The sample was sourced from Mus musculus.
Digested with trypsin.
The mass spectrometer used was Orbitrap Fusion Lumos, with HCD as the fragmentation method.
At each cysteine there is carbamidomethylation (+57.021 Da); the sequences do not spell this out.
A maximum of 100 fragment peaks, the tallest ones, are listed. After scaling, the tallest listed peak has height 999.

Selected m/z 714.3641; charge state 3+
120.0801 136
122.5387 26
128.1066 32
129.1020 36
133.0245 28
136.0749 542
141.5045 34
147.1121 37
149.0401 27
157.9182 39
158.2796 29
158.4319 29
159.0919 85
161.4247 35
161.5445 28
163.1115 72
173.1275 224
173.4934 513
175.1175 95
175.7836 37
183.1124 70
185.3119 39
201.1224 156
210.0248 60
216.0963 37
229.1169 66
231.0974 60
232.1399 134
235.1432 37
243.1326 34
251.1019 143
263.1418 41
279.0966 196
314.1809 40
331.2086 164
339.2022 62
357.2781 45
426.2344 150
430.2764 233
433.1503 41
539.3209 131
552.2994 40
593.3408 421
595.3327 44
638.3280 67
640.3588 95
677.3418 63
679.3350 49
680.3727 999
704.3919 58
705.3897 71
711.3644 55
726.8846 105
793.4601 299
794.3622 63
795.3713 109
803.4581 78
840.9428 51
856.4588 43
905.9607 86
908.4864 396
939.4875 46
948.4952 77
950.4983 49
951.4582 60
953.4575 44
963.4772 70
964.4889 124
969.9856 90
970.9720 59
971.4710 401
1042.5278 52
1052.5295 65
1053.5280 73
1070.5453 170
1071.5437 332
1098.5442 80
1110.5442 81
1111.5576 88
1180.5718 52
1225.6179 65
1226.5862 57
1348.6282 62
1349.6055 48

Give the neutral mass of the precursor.
First m/z − 1.00728, then × 3: 2140.070 Da.

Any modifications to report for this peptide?
No, nothing to report.

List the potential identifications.
#1 SPLQLTTDDVYDISYVVGR | 90%
#2 SLPQLTTDDVYDISYVVGR | 5%
The order of two neighbouring residues is in doubt.

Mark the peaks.
136.0749 imm Y; 173.1275 internal-IS-28; 175.1175 y(1); 183.1124 internal-IS-18; 201.1224 internal-IS; 229.1169 internal-DI; 232.1399 y(2); 251.1019 internal-SY; 279.0966 internal-YD; 314.1809 y(3)-17; 331.2086 y(3); 339.2022 internal-PLQ; 426.2344 b(4); 430.2764 y(4); 539.3209 b(5); 593.3408 y(5); 640.3588 b(6); 680.3727 y(6); 793.4601 y(7); 908.4864 y(8); 953.4575 b(9)-18; 969.9856 y(17)-18^2+; 971.4710 b(9); 1052.5295 b(10)-18; 1053.5280 b(10)-17; 1070.5453 b(10); 1071.5437 y(9); 1348.6282 b(12)